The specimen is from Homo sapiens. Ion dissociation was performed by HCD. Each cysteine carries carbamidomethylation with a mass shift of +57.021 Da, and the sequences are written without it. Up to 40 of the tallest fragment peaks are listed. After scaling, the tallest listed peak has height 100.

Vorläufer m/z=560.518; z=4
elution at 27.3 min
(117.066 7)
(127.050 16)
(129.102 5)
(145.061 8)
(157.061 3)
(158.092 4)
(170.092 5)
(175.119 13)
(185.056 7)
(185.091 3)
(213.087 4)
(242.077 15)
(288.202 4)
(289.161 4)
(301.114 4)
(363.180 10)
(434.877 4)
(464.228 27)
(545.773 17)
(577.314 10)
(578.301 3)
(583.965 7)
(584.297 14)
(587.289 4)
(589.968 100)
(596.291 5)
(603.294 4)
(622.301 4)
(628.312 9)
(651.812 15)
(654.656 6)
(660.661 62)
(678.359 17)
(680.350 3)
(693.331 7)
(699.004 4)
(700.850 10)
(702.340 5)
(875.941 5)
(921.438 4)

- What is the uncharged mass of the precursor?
  Applying (m/z − 1.00728) × 4 yields 2238.043 Da.

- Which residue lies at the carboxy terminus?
  Arginine [R].

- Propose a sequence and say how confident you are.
  GSDPDGPGRPRPEQDTLTGMR
Confidence in the match: firm
Not ruled out: -

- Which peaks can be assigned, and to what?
  a2 = 117.066, b2-H2O = 127.050, b2 = 145.061, y1-NH3 = 158.092, y1 = 175.119, int. DP-CO = 185.091, int. DP = 213.087, b3-H2O = 242.077, y5++ = 289.161, y3 = 363.180, y4 = 464.228, y5 = 577.314, y16+++ = 589.968, y17+++ = 628.312, y18+++ = 660.661, y6 = 678.359, y19+++ = 699.004, y12++ = 700.850, y16-NH3++ = 875.941, y8 = 921.438